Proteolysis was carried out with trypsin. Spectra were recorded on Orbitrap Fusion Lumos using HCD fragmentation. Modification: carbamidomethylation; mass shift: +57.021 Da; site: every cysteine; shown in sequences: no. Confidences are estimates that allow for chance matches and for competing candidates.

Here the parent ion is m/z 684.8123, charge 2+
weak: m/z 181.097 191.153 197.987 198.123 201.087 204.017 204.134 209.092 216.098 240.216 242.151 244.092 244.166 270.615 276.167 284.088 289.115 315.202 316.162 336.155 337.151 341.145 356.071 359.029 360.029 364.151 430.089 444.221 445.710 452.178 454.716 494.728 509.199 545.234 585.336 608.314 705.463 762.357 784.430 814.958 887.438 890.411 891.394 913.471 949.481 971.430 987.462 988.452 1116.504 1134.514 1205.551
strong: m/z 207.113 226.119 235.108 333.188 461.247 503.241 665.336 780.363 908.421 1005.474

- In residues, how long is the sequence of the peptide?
  Residues: 12.

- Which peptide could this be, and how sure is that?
  YAEPQDGFQGTR
Conf.: 99%
Lower-ranked matches: n/a

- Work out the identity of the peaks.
  198.123 (internal PQ-CO) | 201.087 (internal AE) | 207.113 (a2) | 216.098 (internal QD-CO) | 226.119 (internal PQ) | 235.108 (b2) | 244.092 (internal QD) | 276.167 (y2) | 316.162 (y3-NH3) | 333.188 (y3) | 336.155 (a3) | 341.145 (internal PQD) | 364.151 (b3) | 444.221 (y4-NH3) | 445.710 (y8-H2O++) | 454.716 (y8++) | 461.247 (y4) | 494.728 (y9-NH3++) | 503.241 (y9++) | 545.234 (internal PQDGF) | 608.314 (y5) | 665.336 (y6) | 762.357 (y7-H2O) | 780.363 (y7) | 890.411 (y8-H2O) | 891.394 (y8-NH3) | 908.421 (y8) | 987.462 (y9-H2O) | 988.452 (y9-NH3) | 1005.474 (y9) | 1116.504 (y10-H2O) | 1134.514 (y10) | 1205.551 (y11)

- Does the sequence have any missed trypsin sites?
  No site was missed.

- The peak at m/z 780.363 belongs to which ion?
  The ion y7 accounts for m/z 780.363: the last 7 residues (DGFQGTR), charge 1+.

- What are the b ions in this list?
  b2 and b3.

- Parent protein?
  NADH-ubiquinone oxidoreductase 49 kDa subunit-like protein (CTHT_0057080, G0SCG0, Chaetomium thermophilum), residues 56 to 67.